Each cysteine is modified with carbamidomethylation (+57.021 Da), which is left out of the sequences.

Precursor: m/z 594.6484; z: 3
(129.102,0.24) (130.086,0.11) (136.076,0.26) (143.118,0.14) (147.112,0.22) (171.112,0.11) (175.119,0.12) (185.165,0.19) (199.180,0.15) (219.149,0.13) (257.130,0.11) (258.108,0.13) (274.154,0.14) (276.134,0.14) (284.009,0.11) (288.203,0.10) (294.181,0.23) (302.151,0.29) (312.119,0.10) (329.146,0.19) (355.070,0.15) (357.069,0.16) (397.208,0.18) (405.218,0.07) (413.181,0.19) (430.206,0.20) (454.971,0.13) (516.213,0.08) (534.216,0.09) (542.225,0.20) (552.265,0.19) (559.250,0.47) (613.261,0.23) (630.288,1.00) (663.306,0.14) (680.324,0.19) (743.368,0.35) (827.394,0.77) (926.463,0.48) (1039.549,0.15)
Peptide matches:
#1 [+26.0157]-QFQEAIIVFQEEFK [85%]
#2 something else [15%]
Modified residues: an acetaldehyde adduct on the N-terminus
Theoretical neutral mass: 1780.9036 Da
Protein: Tetraspanin-8 (TSPAN8, P19075)
Location: 137-150
Species: Homo sapiens
Neutral mass: 1780.923 Da
Order not fixed by the main ion series: Q1-F2
Annotated peaks:
(129.102,0.24) [y1-H2O] (130.086,0.11) [y1-NH3] (136.076,0.26) [unassigned] (143.118,0.14) [unassigned] (147.112,0.22) [y1] (171.112,0.11) [unassigned] (175.119,0.12) [unassigned] (185.165,0.19) [unassigned] (199.180,0.15) [unassigned] (219.149,0.13) [unassigned] (257.130,0.11) [unassigned] (258.108,0.13) [QE internal] (274.154,0.14) [a2] (276.134,0.14) [FQ internal] (284.009,0.11) [unassigned] (288.203,0.10) [unassigned] (294.181,0.23) [y2] (302.151,0.29) [b2] (312.119,0.10) [unassigned] (329.146,0.19) [QEA internal] (355.070,0.15) [unassigned] (357.069,0.16) [unassigned] (397.208,0.18) [unassigned] (405.218,0.07) [y3-H2O] (413.181,0.19) [b3-NH3] (430.206,0.20) [b3] (454.971,0.13) [unassigned] (516.213,0.08) [unassigned] (534.216,0.09) [FQEE internal] (542.225,0.20) [b4-NH3] (552.265,0.19) [y4] (559.250,0.47) [b4] (613.261,0.23) [b5-NH3] (630.288,1.00) [b5] (663.306,0.14) [y5-NH3] (680.324,0.19) [y5] (743.368,0.35) [b6] (827.394,0.77) [y6] (926.463,0.48) [y7] (1039.549,0.15) [y8]

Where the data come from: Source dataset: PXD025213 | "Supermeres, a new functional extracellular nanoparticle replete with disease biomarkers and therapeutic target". This one is from Homo sapiens. Digested with trypsin. Data were collected with HCD fragmentation on Q Exactive Plus.